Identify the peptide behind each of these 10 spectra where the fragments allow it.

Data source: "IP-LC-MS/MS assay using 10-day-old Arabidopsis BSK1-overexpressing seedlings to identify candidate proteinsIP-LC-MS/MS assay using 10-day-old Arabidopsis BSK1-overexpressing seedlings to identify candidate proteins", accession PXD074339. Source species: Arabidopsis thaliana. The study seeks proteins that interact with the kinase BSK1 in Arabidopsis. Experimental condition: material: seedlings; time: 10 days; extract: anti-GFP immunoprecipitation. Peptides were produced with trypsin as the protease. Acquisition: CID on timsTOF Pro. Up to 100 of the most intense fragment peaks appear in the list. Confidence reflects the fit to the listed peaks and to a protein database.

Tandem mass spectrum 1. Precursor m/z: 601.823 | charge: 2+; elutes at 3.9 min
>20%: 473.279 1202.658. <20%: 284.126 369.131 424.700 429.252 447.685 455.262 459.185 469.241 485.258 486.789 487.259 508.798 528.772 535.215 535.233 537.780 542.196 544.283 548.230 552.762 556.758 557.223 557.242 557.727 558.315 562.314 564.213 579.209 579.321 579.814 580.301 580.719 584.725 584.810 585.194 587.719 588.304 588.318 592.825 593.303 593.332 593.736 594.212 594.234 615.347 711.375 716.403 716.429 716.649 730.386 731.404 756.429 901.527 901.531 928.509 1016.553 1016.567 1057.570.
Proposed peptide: SVDK(cam)KDPTGAK
Certainty: moderate
Labelled peaks: 1202.658 precursor; 473.279 y5; 730.386 b6; 716.403 y7; 593.332 precursor-H2O++ isotope; 592.825 precursor-H2O++; 1016.553 y9; 588.304 y6; 901.527 y8; 615.347 b5; 544.283 internal DK(cam)KD; 469.241 b4-H2O; 455.262 y5-H2O; 558.315 y10++; 528.772 b10++; 284.126 b3-H2O; 429.252 internal DK(cam)K; 487.259 b4

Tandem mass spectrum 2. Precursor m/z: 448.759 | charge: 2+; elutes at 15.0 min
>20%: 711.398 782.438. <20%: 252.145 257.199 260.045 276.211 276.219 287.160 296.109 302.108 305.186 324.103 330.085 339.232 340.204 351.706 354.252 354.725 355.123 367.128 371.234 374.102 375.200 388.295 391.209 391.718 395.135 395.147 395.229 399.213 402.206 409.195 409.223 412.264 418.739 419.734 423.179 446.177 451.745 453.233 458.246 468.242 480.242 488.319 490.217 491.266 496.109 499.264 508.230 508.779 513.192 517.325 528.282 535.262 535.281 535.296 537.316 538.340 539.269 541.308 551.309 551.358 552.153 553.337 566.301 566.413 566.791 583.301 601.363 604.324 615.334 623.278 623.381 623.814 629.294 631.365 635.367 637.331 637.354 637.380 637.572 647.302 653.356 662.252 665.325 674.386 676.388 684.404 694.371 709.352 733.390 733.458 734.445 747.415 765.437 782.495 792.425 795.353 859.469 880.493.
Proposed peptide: LAC(cam)YLKK with an M+1 precursor
Certainty: strong
Labelled peaks: 782.438 y6; 711.398 y5; 694.371 y5-NH3; 551.358 y4; 388.295 y3; 257.199 y2-H2O; 490.217 b4-H2O; 508.230 b4; 375.200 b6++; 391.718 y6++

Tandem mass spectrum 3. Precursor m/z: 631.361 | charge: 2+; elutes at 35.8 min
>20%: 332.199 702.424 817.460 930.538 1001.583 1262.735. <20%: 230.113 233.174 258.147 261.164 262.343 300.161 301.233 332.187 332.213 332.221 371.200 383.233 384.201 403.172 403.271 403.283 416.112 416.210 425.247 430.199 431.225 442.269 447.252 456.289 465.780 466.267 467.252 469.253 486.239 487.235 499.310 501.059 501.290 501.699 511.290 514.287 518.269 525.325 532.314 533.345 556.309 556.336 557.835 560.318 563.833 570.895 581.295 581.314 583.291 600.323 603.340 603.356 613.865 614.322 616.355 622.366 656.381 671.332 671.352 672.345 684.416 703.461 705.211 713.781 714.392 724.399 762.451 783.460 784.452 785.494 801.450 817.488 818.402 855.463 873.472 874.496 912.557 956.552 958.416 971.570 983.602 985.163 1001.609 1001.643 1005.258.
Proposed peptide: FLAIDAVEK(cam)AK
Certainty: weak
Other candidates: FLAIDAVEKAK(cam) (very weak)
Same sequence; the site is what is uncertain.
Labelled peaks (top candidate): 817.460 y7; 1001.583 y9; 702.424 y6; 332.199 b3; 930.538 y8; 532.314 y4; 403.271 y3; 261.164 b2; 371.200 internal AIDA; 465.780 y8++; 557.835 y10++; 514.287 b9-NH3++; 622.366 precursor-H2O++; 300.161 internal AID; 501.290 y9++; 560.318 b5; 684.416 y6-H2O

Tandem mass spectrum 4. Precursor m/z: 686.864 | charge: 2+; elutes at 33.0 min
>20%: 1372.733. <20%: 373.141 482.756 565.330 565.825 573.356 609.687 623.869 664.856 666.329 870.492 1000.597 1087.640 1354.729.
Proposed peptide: (cam)-ADEISNIIRER
Certainty: very weak
Labelled peaks: 1000.597 y8; 565.330 y9++; 373.141 b3; 870.492 y7-NH3; 573.356 y4

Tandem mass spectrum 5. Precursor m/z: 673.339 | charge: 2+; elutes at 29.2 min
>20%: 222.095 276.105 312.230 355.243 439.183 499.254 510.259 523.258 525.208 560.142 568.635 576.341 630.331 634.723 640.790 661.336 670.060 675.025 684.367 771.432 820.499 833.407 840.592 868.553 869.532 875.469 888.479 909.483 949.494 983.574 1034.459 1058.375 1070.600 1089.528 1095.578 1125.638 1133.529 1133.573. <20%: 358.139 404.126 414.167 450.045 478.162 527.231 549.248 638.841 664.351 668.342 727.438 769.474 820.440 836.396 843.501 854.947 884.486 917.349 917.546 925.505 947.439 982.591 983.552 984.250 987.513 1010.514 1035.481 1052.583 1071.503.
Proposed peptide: VIVSDRVVDSPC(cam)
Certainty: very strong
Labelled peaks: 1070.600 b10; 1133.529 y10; 312.230 b3; 276.105 y2; 1034.459 y9; 947.439 y8; 1052.583 b10-H2O; 983.552 b9; 478.162 y4

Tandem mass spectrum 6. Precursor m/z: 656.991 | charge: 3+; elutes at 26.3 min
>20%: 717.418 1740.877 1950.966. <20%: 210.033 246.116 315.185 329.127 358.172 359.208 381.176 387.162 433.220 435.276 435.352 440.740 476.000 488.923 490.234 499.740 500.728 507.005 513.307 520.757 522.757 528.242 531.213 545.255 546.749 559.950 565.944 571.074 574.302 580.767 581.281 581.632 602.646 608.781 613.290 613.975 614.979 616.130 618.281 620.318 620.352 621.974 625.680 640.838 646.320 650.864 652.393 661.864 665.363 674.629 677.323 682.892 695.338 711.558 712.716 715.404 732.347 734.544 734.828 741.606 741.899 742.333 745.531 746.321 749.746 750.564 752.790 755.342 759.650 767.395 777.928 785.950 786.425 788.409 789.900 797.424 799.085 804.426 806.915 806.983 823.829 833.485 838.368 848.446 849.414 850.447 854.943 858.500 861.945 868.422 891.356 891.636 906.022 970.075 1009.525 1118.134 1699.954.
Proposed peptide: EVEEC(cam)K(cam)KEYPNAFIR
Certainty: very weak
Other candidates: EVEEC(cam)KK(cam)EYPNAFIR (very weak)
Same sequence; the site is what is uncertain.
Labelled peaks (top candidate): 717.418 y6; 1740.877 y13; 620.352 y5; 618.281 b9-NH3++; 359.208 y6++; 741.899 y11++; 545.255 b8++; 661.864 y10++; 440.740 y7++; 613.975 y14+++; 1009.525 y8; 435.276 y3; 732.347 b11++

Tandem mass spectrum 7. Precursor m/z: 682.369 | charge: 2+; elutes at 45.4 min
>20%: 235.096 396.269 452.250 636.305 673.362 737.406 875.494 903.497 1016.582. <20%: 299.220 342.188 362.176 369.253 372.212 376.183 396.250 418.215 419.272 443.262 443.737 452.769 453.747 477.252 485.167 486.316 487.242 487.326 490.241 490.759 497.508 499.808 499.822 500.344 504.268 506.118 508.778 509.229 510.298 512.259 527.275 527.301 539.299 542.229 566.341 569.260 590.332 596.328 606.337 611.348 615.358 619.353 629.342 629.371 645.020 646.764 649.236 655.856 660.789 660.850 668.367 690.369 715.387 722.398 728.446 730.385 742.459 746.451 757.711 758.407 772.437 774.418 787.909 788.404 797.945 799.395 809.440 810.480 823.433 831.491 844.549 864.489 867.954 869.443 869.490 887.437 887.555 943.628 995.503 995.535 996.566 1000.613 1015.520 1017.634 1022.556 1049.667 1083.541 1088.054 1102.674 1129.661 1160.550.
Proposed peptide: MPIK(cam)TQFIISE
Certainty: very weak
Labelled peaks: 1016.582 b8; 452.250 b7++; 875.494 a7; 903.497 b7; 673.362 precursor-H2O++; 235.096 y2; 443.262 y4-H2O; 590.332 y5-H2O; 508.778 b8++; 1129.661 b9; 342.188 b3; 443.737 b7-NH3++; 1022.556 y8; 527.301 b4

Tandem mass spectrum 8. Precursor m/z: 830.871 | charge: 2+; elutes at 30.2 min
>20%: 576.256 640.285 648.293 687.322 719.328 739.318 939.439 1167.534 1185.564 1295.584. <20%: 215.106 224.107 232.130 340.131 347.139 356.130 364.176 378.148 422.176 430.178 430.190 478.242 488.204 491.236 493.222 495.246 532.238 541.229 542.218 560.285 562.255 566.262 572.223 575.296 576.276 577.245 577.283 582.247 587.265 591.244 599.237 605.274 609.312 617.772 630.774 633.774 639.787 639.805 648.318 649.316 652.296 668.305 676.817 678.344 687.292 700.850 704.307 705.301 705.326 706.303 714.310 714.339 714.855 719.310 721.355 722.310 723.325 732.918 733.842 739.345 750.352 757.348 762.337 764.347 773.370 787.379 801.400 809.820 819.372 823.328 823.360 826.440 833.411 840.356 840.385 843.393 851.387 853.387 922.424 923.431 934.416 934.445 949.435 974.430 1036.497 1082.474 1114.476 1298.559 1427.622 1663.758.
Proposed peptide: none found

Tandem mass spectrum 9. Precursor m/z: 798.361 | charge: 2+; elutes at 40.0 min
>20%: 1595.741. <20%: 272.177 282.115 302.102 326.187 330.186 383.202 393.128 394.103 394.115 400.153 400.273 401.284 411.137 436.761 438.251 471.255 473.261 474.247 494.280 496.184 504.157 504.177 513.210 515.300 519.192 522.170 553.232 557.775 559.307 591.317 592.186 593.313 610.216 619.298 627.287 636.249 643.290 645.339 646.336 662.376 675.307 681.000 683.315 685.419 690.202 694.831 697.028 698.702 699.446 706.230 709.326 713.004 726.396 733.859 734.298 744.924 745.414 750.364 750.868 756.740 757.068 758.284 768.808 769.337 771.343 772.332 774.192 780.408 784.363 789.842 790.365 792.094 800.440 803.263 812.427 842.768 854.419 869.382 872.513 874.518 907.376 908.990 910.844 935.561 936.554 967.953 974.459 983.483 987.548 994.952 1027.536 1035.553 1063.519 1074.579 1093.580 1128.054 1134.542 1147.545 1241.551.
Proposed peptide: C(cam)YSQ(-nh3)SDPIFDPRK
Certainty: weak
Labelled peaks: 1595.741 precursor; 872.513 y7; 436.761 y7++; 400.273 y3; 662.376 y5; 504.157 b4-H2O; 515.300 y4; 393.128 b3-H2O; 1074.579 y9; 494.280 y8++; 645.339 y5-NH3; 522.170 b4; 411.137 b3; 706.230 b6-H2O; 592.186 b5-NH3; 987.548 y8; 593.313 y10++; 803.263 b7-H2O

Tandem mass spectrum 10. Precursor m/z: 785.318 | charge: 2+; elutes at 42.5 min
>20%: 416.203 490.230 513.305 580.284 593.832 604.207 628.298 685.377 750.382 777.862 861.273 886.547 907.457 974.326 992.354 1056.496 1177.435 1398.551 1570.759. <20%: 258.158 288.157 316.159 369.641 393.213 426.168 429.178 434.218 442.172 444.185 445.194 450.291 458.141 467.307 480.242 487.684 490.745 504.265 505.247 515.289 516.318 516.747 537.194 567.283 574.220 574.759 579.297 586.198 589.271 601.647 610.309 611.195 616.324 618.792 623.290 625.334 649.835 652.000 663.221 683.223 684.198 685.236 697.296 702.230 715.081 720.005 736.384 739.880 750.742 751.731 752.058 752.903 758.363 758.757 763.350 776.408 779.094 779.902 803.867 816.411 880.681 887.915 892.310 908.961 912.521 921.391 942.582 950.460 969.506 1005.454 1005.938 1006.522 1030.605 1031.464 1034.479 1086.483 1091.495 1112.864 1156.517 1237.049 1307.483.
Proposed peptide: no reliable match